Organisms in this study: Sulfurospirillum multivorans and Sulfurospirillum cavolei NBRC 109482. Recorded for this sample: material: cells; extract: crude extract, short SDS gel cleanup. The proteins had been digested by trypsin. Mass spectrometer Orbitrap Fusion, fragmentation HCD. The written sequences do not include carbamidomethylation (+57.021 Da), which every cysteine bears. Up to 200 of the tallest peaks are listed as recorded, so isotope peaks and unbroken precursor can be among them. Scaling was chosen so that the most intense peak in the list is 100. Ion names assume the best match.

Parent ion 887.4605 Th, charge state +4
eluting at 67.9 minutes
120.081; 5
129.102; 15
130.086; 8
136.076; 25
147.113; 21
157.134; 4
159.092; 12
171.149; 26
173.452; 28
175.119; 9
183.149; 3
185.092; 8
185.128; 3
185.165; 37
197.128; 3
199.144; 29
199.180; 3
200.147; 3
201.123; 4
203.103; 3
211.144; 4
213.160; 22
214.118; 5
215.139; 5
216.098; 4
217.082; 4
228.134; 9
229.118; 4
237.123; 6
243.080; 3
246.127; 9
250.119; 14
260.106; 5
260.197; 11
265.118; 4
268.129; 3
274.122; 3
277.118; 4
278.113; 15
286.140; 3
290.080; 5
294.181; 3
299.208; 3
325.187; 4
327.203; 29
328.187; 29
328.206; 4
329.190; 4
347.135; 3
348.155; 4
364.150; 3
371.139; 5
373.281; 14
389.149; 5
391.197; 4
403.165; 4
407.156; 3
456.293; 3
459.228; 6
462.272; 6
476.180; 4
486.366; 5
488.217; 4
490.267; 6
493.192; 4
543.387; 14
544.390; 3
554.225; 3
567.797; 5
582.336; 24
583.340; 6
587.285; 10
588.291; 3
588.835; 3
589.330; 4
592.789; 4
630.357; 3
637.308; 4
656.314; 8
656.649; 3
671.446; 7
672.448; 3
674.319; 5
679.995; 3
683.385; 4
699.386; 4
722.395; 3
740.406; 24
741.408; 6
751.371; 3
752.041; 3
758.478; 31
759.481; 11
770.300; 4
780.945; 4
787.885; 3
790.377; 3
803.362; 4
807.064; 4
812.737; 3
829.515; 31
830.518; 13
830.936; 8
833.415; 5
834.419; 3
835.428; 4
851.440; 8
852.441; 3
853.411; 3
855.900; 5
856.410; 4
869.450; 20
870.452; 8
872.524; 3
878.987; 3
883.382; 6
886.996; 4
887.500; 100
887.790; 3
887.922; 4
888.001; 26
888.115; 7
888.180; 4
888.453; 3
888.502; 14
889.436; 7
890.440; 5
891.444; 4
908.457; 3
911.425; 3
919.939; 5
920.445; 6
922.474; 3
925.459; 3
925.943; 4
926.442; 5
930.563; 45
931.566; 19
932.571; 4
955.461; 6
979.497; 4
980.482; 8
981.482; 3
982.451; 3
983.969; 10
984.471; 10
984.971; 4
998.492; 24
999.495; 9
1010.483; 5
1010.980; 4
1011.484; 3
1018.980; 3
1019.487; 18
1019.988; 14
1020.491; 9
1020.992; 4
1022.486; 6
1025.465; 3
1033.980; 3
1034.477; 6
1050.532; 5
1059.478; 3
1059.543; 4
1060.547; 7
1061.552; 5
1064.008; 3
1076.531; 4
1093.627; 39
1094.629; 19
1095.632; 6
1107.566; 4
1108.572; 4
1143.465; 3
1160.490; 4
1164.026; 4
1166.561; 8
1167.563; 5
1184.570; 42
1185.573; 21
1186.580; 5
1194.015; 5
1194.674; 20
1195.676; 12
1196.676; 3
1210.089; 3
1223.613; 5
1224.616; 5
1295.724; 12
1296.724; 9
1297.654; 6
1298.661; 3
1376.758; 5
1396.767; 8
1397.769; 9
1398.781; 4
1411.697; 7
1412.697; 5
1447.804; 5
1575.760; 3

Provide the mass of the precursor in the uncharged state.
Result 3545.813 Da; calc: (m/z − 1.00728) × 4.

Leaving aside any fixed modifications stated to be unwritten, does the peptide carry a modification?
No, nothing to report.

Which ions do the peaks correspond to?
930.563 y9, 1093.627 y10, 758.478 y7, 829.515 y8, 328.187 b3, 199.144 b2, 171.149 a2, 136.076 Imm-Y, 147.113 y1, 1194.674 y11, 1094.629 y10 isotope, 931.566 y9 isotope, 1019.487 b22++, 129.102 y1-H2O, 373.281 y3, 543.387 y5, 1019.988 b22++ isotope, 830.518 y8 isotope, 1195.676 y11 isotope, 1295.724 y12, 260.197 y2, 759.481 y7 isotope, 984.471 b21++ isotope, 983.969 b21++, 587.285 b5, 1397.769 y13 isotope, 1296.724 y12 isotope, 1020.491 b22++ 2nd isotope, 130.086 y1-NH3, 1396.767 y13, 185.092 internal TT-H2O, 656.314 b6-H2O, 671.446 y6, 459.228 b4, 1095.632 y10 2nd isotope, 955.461 b20++, 920.445 b19++ isotope, 237.123 internal TY-CO, 919.939 b19++, 371.139 internal EMQ-H2O, 674.319 b6, 260.106 internal MQ, 1010.483 b22-H2O++, 389.149 internal EMQ, 486.366 y4, 215.139 internal LT, 216.098 internal QS, 265.118 internal TY, 329.190 b3 isotope, 803.362 b7, 1020.992 b22++ 3rd isotope, 476.180 internal EMQS, 229.118 internal VE, 217.082 internal SE, 932.571 y9 2nd isotope, 201.123 internal TV, 1398.781 y13 2nd isotope, 488.217 internal VEMQ, 1010.980 b22-H2O++ isotope, 157.134 internal AL-CO, 984.971 b21++ 2nd isotope, 589.330 y11-NH3++, 185.128 internal AL, 197.128 internal LT-H2O, 1196.676 y11 2nd isotope, 911.425 b19-NH3++, 672.448 y6 isotope, 544.390 y5 isotope, 1011.484 b22-H2O++ 2nd isotope, 588.835 y11-H2O++, 588.291 b5 isotope, 1059.478 b11, 200.147 b2 isotope, 203.103 internal TT

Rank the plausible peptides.
VVEMQSEGGAAGTVHGSLQAGALTTTYTASQGLLLK
Confidence: very strong

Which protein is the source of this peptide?
Pyruvate:ferredoxin (Flavodoxin) oxidoreductase (nifJ, A0A2D3W8V3, Sulfurospirillum cavolei), residues 58 to 93; number of other genes with the same peptide: 1.